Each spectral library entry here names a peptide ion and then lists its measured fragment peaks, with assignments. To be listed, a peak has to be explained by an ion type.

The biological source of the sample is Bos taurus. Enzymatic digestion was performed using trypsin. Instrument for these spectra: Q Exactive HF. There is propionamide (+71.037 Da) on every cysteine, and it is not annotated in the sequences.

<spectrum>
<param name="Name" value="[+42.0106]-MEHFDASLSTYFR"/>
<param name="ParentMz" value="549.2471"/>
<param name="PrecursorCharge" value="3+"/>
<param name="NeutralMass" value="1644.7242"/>
<mz_values>120.081 136.076 175.119 322.186 440.158 485.252 586.295 587.222 673.330 702.249 773.286 842.310 860.320</mz_values>
<intensity_values>788 999 444 110 245 259 358 113 594 239 221 378 139</intensity_values>
<assignment>"F immonium" "Y immonium" "y1" "y2" "b3" "y3" "y4" "b4" "y5" "b5" "b6" "b7-18" "b7"</assignment>
</spectrum>
Confidence: almost certain

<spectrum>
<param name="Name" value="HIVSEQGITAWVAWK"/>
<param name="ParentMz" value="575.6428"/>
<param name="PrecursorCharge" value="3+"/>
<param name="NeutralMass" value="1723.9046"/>
<mz_values>129.103 130.087 147.113 159.092 173.092 223.155 251.150 332.208 333.194 350.220 357.191 376.192 404.228 503.299 566.296 689.373 694.354 751.375 760.409 861.461 1036.554</mz_values>
<intensity_values>361 193 342 494 154 354 407 187 497 320 202 167 462 350 265 579 202 999 354 872 155</intensity_values>
<assignment>"y1-18" "y1-17" "y1" "W immonium" "int. TA" "a2" "b2" "b3-18" "y2" "b3" "int. AWV" "b7^2" "y3" "y4" "b5" "y5" "b6" "b7" "y6" "y7" "b10"</assignment>
</spectrum>
Confidence: almost certain

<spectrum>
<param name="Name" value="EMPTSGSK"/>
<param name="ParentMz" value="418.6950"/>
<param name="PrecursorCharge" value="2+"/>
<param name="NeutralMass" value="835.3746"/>
<mz_values>60.045 70.066 74.061 84.045 84.081 102.055 104.053 117.066 129.102 145.061 147.113 171.112 199.107 233.096 243.079 288.653 291.166 378.199 479.248 576.298</mz_values>
<intensity_values>147 394 50 121 217 264 46 87 233 190 101 84 74 415 49 999 53 173 178 568</intensity_values>
<assignment>"S immonium" "P immonium" "T immonium" "E-18 immonium" "K-17 immonium" "a1" "M immonium" "int. SG-28" "y1-18" "int. SG" "y1" "int. PT-28" "int. PT" "a2" "b2-18" "y6^2" "y3" "y4" "y5" "y6"</assignment>
</spectrum>
Confidence: almost certain

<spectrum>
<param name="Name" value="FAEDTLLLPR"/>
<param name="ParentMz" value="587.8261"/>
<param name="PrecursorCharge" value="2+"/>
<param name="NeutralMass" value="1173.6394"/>
<mz_values>84.045 86.097 102.055 120.081 158.092 175.119 183.149 191.117 211.144 219.112 272.171 385.255 498.340 611.424 712.469 827.493 956.548</mz_values>
<intensity_values>192 999 127 942 58 266 118 306 91 232 145 118 112 77 91 148 183</intensity_values>
<assignment>"E-18 immonium" "L/I immonium" "E immonium" "F immonium" "y1-17" "y1" "int. LP-28" "a2" "int. LP" "b2" "y2" "y3" "y4" "y5" "y6" "y7" "y8"</assignment>
</spectrum>
Confidence: almost certain